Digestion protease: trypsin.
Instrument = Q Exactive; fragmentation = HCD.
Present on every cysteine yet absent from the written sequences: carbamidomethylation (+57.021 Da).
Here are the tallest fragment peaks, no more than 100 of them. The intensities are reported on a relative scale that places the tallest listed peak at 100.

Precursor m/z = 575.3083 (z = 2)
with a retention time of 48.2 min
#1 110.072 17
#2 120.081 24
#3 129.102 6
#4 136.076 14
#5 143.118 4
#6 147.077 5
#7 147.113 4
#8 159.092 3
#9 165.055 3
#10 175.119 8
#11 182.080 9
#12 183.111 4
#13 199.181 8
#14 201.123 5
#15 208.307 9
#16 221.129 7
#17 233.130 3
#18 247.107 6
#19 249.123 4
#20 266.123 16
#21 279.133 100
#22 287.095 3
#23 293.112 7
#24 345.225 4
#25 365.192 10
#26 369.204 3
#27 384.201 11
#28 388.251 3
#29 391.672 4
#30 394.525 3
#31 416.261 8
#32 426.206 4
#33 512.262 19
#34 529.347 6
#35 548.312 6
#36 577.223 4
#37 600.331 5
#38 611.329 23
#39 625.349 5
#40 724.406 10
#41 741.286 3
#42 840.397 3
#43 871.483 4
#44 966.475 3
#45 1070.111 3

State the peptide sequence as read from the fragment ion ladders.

With a charge of 2+, the precursor at m/z 575.3083 amounts to 1148.602 Da as a neutral molecule.

y series from the C-terminal end, starting value H2O + H+ (19.018):
y1 182.080: +163.062 = Y
y2 279.133: +97.053 = P
y3 426.206: +147.073 = F
Step from the last y ion to MH+: 723.40 = a gap that this step does not resolve

Series: b; read from: N-terminus; start: a proton (1.007):
b? 384.201: +383.194 = a gap that this step does not resolve
b? 512.262: +128.061 = Q
b? 611.329: +99.067 = V
b? 724.406: +113.077 = L/I
b? 871.483: +147.077 = F
End of the b ladder to MH+ - H2O: 260.12 = possibly L/I + M(+15.99), or P + Y

These singly charged ions give only part of the sequence: [gap 383.194]QVLFPY. L is written for L/I.

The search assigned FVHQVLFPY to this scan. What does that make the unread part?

383.194 = FVH (calculated 383.196)
Total: 1148.602 Da calculated, 1148.602 Da from the precursor.

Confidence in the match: high, 99%
Peak identities: y1 at 182.080, y2 at 279.133, y3 at 426.206, b3 at 384.201, b4 at 512.262, b5 at 611.329, b6 at 724.406, b7 at 871.483, internal HQ at 266.123, internal VHQ at 365.192, imm(H) at 110.072, imm(F) at 120.081, imm(Y) at 136.076